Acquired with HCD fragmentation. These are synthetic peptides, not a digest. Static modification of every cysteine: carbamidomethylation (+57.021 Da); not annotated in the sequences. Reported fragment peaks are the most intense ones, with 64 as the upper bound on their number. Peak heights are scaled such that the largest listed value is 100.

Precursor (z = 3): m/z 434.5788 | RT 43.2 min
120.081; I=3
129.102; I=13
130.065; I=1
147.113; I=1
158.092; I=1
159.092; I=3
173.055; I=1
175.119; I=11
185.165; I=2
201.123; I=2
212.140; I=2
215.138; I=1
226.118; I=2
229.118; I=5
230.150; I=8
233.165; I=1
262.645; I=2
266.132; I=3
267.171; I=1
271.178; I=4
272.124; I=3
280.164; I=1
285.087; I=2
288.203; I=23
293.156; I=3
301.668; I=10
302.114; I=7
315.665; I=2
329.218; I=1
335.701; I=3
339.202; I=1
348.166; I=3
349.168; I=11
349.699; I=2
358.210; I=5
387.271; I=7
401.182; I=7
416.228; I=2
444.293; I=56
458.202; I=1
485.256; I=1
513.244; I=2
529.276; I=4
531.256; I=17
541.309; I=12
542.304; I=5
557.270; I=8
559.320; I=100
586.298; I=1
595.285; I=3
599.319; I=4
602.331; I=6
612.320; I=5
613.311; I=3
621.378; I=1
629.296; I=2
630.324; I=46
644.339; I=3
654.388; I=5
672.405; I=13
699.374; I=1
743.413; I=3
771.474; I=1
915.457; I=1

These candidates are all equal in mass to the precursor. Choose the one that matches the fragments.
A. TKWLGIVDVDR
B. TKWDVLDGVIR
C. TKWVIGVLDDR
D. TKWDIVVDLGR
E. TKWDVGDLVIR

Candidate B, TKWDVLDGVIR. Matched ions (b and y): 3 for A, 16 for B, 3 for C, 10 for D and 12 for E.

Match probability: 0.99
Marked peaks:
y1-NH3	158.09
imm. W	159.09
internal DG	173.06
y1	175.12
internal LD-CO	201.12
b2-H2O	212.14
internal LD	229.12
b2	230.15
b4++	266.13
y2-NH3	271.18
internal DGV	272.12
y5++	280.16
y2	288.20
internal WD	302.11
b5++	315.67
y3	387.27
internal WDV	401.18
b3	416.23
y4	444.29
b4-H2O	513.24
internal KWDV	529.28
b4	531.26
y5-H2O	541.31
y5	559.32
a5	602.33
b5-H2O	612.32
b5	630.32
y6-H2O	654.39
y6	672.41
b6	743.41
y7	771.47
b8	915.46